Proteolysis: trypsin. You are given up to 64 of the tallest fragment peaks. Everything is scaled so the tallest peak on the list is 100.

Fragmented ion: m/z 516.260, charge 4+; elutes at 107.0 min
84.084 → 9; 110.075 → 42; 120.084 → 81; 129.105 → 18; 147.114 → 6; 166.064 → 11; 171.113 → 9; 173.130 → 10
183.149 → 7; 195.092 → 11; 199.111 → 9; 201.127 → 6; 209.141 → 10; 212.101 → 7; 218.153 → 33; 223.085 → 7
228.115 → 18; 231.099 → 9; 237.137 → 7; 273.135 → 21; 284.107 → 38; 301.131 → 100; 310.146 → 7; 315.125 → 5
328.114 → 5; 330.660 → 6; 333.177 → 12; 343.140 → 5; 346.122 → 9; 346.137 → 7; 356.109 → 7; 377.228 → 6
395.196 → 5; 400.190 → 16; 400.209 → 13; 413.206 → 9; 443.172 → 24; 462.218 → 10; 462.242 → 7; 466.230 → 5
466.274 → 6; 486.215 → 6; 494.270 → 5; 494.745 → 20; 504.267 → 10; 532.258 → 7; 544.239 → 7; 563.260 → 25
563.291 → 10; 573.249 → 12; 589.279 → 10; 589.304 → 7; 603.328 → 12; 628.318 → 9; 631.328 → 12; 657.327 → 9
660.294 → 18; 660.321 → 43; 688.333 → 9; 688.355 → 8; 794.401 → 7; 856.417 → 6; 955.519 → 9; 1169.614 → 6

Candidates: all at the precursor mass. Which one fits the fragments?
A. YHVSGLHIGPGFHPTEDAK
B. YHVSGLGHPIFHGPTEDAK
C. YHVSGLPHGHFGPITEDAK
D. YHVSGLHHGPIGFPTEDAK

Option D.

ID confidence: 0.99
Assigned peaks: y1 = 147.114 | y2 = 218.153 | y3 = 333.177 | y4 = 462.218 | y5 = 563.260 | y6 = 660.321 | y6^2 = 330.660 | b2 = 301.131 | b6 = 657.327 | b7 = 794.401 | b8^2 = 466.230 | b9^2 = 494.745 | b11^3 = 400.209 | b12^2 = 628.318 | y2-17 = 201.127 | y7-18^2 = 395.196 | b16-18^2 = 856.417 | a2 = 273.135 | internal-TED-18 = 328.114 | internal-TED = 346.122